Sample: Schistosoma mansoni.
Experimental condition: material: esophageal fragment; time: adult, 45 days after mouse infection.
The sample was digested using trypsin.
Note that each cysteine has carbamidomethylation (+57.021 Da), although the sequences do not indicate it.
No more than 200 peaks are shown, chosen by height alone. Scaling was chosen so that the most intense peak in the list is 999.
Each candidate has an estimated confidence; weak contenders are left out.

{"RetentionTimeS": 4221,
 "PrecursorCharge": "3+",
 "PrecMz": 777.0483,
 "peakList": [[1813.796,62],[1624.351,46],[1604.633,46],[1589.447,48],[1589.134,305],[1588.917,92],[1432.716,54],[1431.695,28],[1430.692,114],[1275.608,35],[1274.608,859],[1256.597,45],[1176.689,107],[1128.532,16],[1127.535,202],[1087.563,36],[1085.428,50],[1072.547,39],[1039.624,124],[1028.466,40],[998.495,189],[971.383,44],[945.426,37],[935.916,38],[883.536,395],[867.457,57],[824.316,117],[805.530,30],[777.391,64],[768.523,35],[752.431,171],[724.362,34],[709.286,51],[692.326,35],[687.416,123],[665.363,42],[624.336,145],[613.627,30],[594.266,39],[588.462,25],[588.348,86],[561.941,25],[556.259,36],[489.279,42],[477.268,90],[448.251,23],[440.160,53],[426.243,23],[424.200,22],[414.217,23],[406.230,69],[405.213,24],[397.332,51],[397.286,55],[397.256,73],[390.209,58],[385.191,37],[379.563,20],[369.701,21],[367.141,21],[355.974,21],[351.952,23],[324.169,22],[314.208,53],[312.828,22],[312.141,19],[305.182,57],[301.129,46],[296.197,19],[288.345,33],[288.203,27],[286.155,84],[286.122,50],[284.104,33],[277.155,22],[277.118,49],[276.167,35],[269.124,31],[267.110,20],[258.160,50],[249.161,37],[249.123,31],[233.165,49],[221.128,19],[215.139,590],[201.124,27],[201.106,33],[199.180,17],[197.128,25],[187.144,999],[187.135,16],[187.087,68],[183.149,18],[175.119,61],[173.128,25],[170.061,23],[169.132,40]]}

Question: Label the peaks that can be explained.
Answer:
y3 305.182
y4 406.230
y5 477.268
y6 624.336
y7 752.431
y8 867.457
y9 998.495
y10 1127.535
y11 1274.608
y13 1430.692
b2 215.139
b3 314.208
y11-H2O 1256.597
b2-H2O 197.128
b3-H2O 296.197
a2 187.144
int FE-CO 249.123
int VW-CO 258.160
int NGP 269.124
int FE 277.118
int GPM 286.122
int VW 286.155
int WN 301.129
int PMGV 385.191
y10 M+1 1128.532
y11 M+1 1275.608
y13 M+1 1431.695

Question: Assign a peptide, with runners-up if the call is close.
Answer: TIVWNGPMGVFEMDKFATGTK [0.99]

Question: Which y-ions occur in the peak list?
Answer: y3, y4, y5, y6, y7, y8, y9, y10, y11 and y13.

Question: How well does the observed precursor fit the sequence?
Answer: Calculated m/z: 777.0500; error: -2.2 ppm.

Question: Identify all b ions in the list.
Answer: b2 and b3.

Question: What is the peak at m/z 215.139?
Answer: Assignment for m/z 215.139: b2, i.e. the first 2 residues (TI), charge 1+.